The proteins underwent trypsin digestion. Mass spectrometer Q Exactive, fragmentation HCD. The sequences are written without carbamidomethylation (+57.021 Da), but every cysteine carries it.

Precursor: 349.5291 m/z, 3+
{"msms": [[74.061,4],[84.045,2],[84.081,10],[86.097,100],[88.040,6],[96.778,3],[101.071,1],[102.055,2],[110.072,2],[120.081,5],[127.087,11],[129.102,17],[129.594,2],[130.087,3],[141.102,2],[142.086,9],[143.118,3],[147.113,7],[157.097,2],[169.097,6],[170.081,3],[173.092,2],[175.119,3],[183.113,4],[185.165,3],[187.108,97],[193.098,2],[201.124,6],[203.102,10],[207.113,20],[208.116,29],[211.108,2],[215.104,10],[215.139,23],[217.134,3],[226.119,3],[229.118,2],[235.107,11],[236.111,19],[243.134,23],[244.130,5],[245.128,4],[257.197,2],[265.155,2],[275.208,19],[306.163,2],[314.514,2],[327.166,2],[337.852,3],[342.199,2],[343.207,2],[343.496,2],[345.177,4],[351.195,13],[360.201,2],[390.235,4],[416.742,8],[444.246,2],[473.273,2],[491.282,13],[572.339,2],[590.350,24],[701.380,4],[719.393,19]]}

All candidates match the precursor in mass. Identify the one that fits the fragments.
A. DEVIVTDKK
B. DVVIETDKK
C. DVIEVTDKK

DVIEVTDKK, candidate C. b and y ions with a match: 6 for A, 7 for B and 10 for C.

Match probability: 99%
Matched peaks: 86.097 immonium L/I, 187.108 a2, 590.350 y5, 215.139 internal IE-28, 243.134 internal IE, 275.208 y2, 719.393 y6, 129.102 y1-18, 491.282 y4, 351.195 y6-18^2+, 84.081 immonium K-17, 215.104 b2, 416.742 y7^2+, 147.113 y1, 201.124 internal VT, 88.040 a1, 244.130 internal DK, 701.380 y6-18, 183.113 internal VT-18, 390.235 y3, 74.061 y1^2+, 345.177 internal TDK, 130.087 y1-17, 84.045 immonium E-18, 257.197 y2-18, 572.339 y5-18, 129.594 y2-17^2+, 102.055 immonium E, 211.108 internal EV-18, 327.166 internal TDK-18, 360.201 y6^2+, 444.246 internal VTDK, 229.118 internal EV, 473.273 y4-18